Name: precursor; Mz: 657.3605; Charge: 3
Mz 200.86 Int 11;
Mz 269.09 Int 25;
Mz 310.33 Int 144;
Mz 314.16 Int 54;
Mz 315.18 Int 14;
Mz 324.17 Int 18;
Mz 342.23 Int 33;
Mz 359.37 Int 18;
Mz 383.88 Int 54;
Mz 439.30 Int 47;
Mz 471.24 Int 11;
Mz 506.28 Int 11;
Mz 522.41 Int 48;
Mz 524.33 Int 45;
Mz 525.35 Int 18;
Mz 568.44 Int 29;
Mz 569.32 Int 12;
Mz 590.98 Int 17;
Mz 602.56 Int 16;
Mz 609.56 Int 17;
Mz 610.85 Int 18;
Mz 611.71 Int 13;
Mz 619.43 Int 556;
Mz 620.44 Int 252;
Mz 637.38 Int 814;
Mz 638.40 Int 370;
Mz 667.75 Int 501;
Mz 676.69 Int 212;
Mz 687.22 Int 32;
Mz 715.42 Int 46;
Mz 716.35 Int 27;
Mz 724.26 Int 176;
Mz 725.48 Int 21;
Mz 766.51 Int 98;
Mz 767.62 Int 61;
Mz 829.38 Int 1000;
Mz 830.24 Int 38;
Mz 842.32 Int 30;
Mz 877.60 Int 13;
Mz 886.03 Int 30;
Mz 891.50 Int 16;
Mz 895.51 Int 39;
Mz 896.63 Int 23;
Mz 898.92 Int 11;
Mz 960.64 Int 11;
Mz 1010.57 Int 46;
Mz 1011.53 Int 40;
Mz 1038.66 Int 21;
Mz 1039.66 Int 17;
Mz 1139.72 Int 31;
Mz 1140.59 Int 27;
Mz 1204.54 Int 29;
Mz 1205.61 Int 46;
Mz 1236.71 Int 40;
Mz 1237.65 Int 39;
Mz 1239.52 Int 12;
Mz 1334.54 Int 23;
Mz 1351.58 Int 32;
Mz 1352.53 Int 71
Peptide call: SLLPILPPEDEFPYAIR, probability 99%
Theoretical neutral mass: 1969.0561 Da
Matched intensity: 85%
Backbone bonds with an ion: 10 of 16
Order not fixed by the main ion series: S1-L3, P4-I5, Y14-R17
Fragment annotation:
Mz 200.86 Int 11 = ?;
Mz 269.09 Int 25 = ?;
Mz 310.33 Int 144 = y5^2;
Mz 314.16 Int 54 = b3;
Mz 315.18 Int 14 = ?;
Mz 324.17 Int 18 = ?;
Mz 342.23 Int 33 = y3-NH3;
Mz 359.37 Int 18 = ?;
Mz 383.88 Int 54 = y6^2;
Mz 439.30 Int 47 = ?;
Mz 471.24 Int 11 = ?;
Mz 506.28 Int 11 = ?;
Mz 522.41 Int 48 = y4;
Mz 524.33 Int 45 = b5;
Mz 525.35 Int 18 = b5+i;
Mz 568.44 Int 29 = ?;
Mz 569.32 Int 12 = ?;
Mz 590.98 Int 17 = ?;
Mz 602.56 Int 16 = ?;
Mz 609.56 Int 17 = ?;
Mz 610.85 Int 18 = ?;
Mz 611.71 Int 13 = ?;
Mz 619.43 Int 556 = y5;
Mz 620.44 Int 252 = y5+i;
Mz 637.38 Int 814 = b6;
Mz 638.40 Int 370 = b6+i;
Mz 667.75 Int 501 = y11^2 or b12-H2O^2;
Mz 676.69 Int 212 = b12^2;
Mz 687.22 Int 32 = ?;
Mz 715.42 Int 46 = ?;
Mz 716.35 Int 27 = ?;
Mz 724.26 Int 176 = y12^2;
Mz 725.48 Int 21 = ?;
Mz 766.51 Int 98 = y6;
Mz 767.62 Int 61 = y6+i;
Mz 829.38 Int 1000 = y14^2;
Mz 830.24 Int 38 = ?;
Mz 842.32 Int 30 = ?;
Mz 877.60 Int 13 = ?;
Mz 886.03 Int 30 = ?;
Mz 891.50 Int 16 = ?;
Mz 895.51 Int 39 = y7;
Mz 896.63 Int 23 = y7+i;
Mz 898.92 Int 11 = ?;
Mz 960.64 Int 11 = b9;
Mz 1010.57 Int 46 = y8;
Mz 1011.53 Int 40 = ?;
Mz 1038.66 Int 21 = ?;
Mz 1039.66 Int 17 = ?;
Mz 1139.72 Int 31 = y9;
Mz 1140.59 Int 27 = y9+i;
Mz 1204.54 Int 29 = ?;
Mz 1205.61 Int 46 = ?;
Mz 1236.71 Int 40 = y10;
Mz 1237.65 Int 39 = y10+i;
Mz 1239.52 Int 12 = ?;
Mz 1334.54 Int 23 = ?;
Mz 1351.58 Int 32 = ?;
Mz 1352.53 Int 71 = ?

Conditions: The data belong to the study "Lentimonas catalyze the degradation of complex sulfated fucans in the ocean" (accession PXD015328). The sample was digested using trypsin. The instrument was LTQ Orbitrap, and the fragmentation method was CID. MS2 resolution: low (0.5 m/z tolerance).